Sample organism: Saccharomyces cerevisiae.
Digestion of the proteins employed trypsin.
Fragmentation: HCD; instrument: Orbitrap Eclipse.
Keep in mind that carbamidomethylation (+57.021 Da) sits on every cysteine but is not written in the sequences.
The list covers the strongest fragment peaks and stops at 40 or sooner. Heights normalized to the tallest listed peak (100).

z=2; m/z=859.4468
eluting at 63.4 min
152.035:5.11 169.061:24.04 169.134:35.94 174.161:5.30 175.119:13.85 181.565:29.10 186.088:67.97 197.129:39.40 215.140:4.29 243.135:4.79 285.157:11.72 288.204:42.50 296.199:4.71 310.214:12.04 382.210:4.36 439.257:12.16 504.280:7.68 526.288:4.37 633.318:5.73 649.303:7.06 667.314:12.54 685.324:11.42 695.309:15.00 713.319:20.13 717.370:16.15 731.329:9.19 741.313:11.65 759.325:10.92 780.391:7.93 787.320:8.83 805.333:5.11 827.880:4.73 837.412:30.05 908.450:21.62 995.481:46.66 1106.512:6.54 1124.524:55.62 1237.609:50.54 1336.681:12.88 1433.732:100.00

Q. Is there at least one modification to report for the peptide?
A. Negative.

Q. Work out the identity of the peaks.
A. {"y1 +R": 175.119, "y2 +L": 288.204, "y4 +TD": 504.280, "y5 +E": 633.318, "y6 +F": 780.391, "y7 +G": 837.412, "y8 +A": 908.450, "y9 +S": 995.481, "y10 +E": 1124.524, "y11 +I": 1237.609, "y12 +V": 1336.681, "y13 +P": 1433.732, "y13^2+": 717.370, "b2 +GQ": 186.088, "b3 +V": 285.157, "b4 +P": 382.210, "y10-H2O": 1106.512, "b2-NH3": 169.061, "int VP-CO": 169.134, "int VP": 197.129, "int IE-CO": 215.140, "int IE": 243.135, "int VPV": 296.199, "int PVI": 310.214, "int PVIE": 439.257, "int PVIES": 526.288}

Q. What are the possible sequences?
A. GQVPVIESAGFETDLR
Chance of being right: 0.99
Competing matches: none found

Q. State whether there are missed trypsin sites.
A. Missed sites: 0.